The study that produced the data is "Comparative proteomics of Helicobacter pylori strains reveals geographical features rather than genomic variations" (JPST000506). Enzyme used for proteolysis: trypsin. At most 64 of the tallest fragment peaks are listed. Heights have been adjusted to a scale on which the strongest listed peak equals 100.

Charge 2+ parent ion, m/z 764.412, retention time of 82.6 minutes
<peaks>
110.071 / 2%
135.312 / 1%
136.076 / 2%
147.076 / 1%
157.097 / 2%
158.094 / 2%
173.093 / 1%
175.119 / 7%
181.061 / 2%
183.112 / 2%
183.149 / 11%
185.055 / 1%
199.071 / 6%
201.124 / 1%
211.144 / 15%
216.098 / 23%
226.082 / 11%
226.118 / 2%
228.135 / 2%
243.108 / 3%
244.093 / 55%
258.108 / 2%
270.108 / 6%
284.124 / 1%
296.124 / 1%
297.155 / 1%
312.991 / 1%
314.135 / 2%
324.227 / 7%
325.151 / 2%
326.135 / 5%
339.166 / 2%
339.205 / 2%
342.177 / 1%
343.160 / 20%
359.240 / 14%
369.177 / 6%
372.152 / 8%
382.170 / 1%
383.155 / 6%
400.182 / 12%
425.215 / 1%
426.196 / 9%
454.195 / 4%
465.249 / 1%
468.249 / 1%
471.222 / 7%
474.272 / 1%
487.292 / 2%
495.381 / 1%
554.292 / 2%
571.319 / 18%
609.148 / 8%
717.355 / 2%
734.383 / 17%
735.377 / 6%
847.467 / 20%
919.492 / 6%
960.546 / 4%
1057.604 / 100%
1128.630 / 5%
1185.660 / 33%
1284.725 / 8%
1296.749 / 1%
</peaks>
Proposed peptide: NEVGAPIIYPDIAR
Probability: 99%
Theoretical neutral mass: 1526.8093 Da
Backbone bonds with an ion: 11 of 13
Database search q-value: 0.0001
Protein match: Citrate synthase (gltA, P56062)
Protein positions: 179-192
Residues whose order the peaks leave open: N1-E2, I12-A13
Annotated peaks: y_1 at 175.119; y_3 at 359.240; y_4 at 474.272; y_5 at 571.319; y_6 at 734.383; y_7 at 847.467; y_8 at 960.546; y_9 at 1057.604; y_10 at 1128.630; y_11 at 1185.660; y_12 at 1284.725; b_2 at 244.093; b_3 at 343.160; b_4 at 400.182; b_5 at 471.222; y_1-NH3 at 158.094; y_5-NH3 at 554.292; y_6-NH3 at 717.355; b_2-H2O at 226.082; b_3-H2O at 325.151; b_3-NH3 at 326.135; b_4-H2O at 382.170; b_4-NH3 at 383.155; b_5-NH3 at 454.195; a_2 at 216.098; int(VG) at 157.097; int(PI-CO) at 183.149; int(PI) at 211.144; int(GAP) at 226.118; int(VGA) at 228.135; int(PII) at 324.227; int(GAPI) at 339.205; int(PIIY) at 487.292; imm Y at 136.076